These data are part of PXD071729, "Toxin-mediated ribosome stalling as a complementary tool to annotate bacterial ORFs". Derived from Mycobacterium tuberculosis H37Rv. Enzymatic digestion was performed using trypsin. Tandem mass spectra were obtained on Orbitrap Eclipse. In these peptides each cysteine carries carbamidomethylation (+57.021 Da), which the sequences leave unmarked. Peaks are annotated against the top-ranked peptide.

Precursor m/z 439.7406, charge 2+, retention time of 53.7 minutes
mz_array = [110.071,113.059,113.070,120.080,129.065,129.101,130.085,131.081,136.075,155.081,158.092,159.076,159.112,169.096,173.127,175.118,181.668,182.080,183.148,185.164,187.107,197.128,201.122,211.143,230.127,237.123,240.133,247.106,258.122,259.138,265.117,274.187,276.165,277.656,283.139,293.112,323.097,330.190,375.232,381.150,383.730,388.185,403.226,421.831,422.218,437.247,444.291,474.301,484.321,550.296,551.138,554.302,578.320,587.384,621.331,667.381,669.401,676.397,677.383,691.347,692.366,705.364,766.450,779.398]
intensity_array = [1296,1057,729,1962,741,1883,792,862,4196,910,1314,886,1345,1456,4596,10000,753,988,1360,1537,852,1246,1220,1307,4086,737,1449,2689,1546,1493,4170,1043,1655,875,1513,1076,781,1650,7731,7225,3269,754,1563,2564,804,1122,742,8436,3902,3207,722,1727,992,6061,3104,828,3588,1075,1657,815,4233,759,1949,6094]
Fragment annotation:
- y1, 175.118
- y3, 403.226
- y4, 550.296
- y5, 621.331
- y6, 692.366
- y7, 779.398
- b2, 187.107
- y1-17, 158.092
- b2-18, 169.096
- b3-18, 240.133
- a2, 159.112
- imm. F, 120.080
Putative IDs:
1. VSAAFIDR 99%
Chemical formula: C39H63N11O12; Theoretical neutral mass: 877.4658 Da; Precursor error: +1.0 ppm; Matched intensity: 26%; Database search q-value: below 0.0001; Residues the ladder does not order: I6-D7